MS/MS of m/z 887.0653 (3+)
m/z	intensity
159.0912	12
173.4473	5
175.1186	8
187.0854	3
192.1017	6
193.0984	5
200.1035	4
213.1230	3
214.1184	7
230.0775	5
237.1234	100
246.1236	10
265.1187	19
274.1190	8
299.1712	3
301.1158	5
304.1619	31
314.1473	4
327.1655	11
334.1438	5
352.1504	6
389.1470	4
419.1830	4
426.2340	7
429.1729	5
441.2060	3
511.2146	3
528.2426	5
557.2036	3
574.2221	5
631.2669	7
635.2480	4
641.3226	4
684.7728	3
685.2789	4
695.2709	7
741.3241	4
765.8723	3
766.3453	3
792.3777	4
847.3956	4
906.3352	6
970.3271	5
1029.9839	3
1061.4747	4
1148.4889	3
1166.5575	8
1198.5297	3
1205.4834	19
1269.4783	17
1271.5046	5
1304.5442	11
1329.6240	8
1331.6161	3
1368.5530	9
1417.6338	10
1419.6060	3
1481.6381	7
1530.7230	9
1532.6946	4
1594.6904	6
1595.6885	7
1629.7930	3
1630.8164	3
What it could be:
* TYSWDNAQVLLVGNKC[Carbamidomethyl]DM[Oxidation]EDER: 99%
Molecular formula: C111H171N31O41S2 | Calculated mass: 2658.1690 Da | Precursor error: +1.9 ppm | Cleavages seen: 13 of 21 | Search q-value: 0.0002 | Protein: Ras-related protein Rab-3A (Rab3a, P63011) | Location: 122-143 | Taxon: Mus musculus | Observed mass: 2658.174 Da
Peak annotations: 159.0912 = imm. W, 175.1186 = y1, 200.1035 = int(AQ), 230.0775 = int(DN), 237.1234 = a2, 246.1236 = int(SW-CO), 265.1187 = b2, 274.1190 = int(SW), 299.1712 = int(AQV), 301.1158 = int(DNA), 304.1619 = y2, 314.1473 = int(NAQ), 334.1438 = b3-H2O, 352.1504 = b3, 389.1470 = int(SWD), 419.1830 = y3, 429.1729 = int(DNAQ), 631.2669 = y5-CH4SO, 635.2480 = y10++, 684.7728 = y11++, 685.2789 = y11++ isotope, 695.2709 = y5, 741.3241 = y12++, 847.3956 = y14++, 970.3271 = y7, 1061.4747 = y18++, 1205.4834 = y10-CH4SO, 1269.4783 = y10, 1368.5530 = y11, 1417.6338 = y12-CH4SO, 1481.6381 = y12, 1530.7230 = y13-CH4SO, 1594.6904 = y13, 1595.6885 = y13 isotope, 1629.7930 = y14-CH4SO

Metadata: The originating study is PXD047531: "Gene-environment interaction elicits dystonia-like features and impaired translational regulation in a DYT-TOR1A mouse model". Sampled organism(s): Mus musculus. Sample details: material: cerebral cortex; treatment: naive (no nerve injury); fraction: 5. Protein cleavage by trypsin. The measurements used Orbitrap Fusion as the mass spectrometer and HCD for fragmentation.